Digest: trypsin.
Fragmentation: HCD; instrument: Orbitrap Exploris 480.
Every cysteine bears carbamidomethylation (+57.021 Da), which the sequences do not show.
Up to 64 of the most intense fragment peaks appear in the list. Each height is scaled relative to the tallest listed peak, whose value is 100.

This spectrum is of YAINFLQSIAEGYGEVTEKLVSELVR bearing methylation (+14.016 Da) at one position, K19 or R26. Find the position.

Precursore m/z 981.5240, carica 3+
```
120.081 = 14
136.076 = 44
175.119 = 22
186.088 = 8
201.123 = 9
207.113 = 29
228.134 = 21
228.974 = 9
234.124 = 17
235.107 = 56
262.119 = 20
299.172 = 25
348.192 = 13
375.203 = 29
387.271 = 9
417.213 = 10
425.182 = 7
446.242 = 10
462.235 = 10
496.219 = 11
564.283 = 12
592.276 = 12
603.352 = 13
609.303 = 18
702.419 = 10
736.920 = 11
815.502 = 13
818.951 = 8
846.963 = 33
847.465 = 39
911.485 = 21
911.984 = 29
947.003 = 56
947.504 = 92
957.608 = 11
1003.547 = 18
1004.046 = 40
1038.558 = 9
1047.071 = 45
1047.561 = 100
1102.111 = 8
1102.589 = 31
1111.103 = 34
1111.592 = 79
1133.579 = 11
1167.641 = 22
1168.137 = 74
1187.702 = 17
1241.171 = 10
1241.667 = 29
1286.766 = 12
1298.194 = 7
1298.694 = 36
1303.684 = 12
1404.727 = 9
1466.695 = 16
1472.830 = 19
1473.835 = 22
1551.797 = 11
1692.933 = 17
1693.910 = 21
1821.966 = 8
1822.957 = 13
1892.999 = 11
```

Compatible with y1 at 175.119, y5 at 603.352 and y7 at 815.502: K19. Not compatible: R26. Site: K19. Peptide: YAINFLQSIAEGYGEVTEK(+14.02)LVSELVR.

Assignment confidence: probable, 90%
Explained peaks: 120.081 [immonium F] | 136.076 [immonium Y] | 175.119 [y1] | 201.123 [internal SI] | 207.113 [a2] | 228.134 [internal IN] | 234.124 [internal NF-CO] | 235.107 [b2] | 262.119 [internal NF] | 299.172 [internal AIN] | 348.192 [b3] | 375.203 [internal INF] | 387.271 [y3] | 446.242 [internal AINF] | 462.235 [b4] | 592.276 [b5-NH3] | 603.352 [y5] | 609.303 [b5] | 702.419 [y6] | 736.920 [y13^2] | 815.502 [y7] | 846.963 [y15^2] | 847.465 [y15^2 iso1] | 911.485 [y16^2] | 911.984 [y16^2 iso1] | 947.003 [y17^2] | 947.504 [y17^2 iso1] | 957.608 [y8] | 1003.547 [y18^2] | 1004.046 [y18^2 iso1] | 1038.558 [y19-NH3^2] | 1047.071 [y19^2] | 1102.589 [y20-NH3^2] | 1111.103 [y20^2] | 1167.641 [y21^2] | 1187.702 [y10] | 1241.171 [y22^2] | 1286.766 [y11] | 1298.194 [y23^2] | 1472.830 [y13] | 1473.835 [y13 iso1] | 1692.933 [y15] | 1821.966 [y16] | 1822.957 [y16 iso1] | 1892.999 [y17]